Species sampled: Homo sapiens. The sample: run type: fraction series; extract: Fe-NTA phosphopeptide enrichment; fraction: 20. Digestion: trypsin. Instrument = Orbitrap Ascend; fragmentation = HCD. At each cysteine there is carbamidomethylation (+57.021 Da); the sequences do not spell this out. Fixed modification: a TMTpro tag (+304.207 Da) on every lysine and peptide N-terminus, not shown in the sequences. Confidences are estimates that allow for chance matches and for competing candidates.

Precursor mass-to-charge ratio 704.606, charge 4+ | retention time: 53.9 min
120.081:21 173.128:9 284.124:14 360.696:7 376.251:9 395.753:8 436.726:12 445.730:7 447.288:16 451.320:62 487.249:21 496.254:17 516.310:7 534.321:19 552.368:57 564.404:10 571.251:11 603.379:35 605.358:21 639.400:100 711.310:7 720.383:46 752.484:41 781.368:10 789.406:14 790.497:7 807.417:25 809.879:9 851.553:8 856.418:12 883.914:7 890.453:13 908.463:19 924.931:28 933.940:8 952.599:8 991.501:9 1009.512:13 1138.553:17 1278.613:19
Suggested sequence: AASADSTTEGT[Phospho]PADGFTVLSTK (0.99)
PTMs: phosphorylation on T11
Molecular formula: C105[13C]14H194N25[15N]4O46P
Intensity explained: 71%
Cleavages seen: 15 of 21
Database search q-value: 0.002
Order taken from the database: G10-F16
Peak annotations: 639.400 = y3, 451.320 = y1, 552.368 = y2, 720.383 = b5, 752.484 = y4, 807.417 = b6, 605.358 = b4, 120.081 = immonium F, 1278.613 = b11-98, 534.321 = b3, 908.463 = b7, 1138.553 = b9, 447.288 = b2, 284.124 = internal-PAD, 789.406 = b6-18, 890.453 = b7-18, 1009.512 = b8, 991.501 = b8-18, 376.251 = b1, 851.553 = y5, 952.599 = y6, 516.310 = b3-18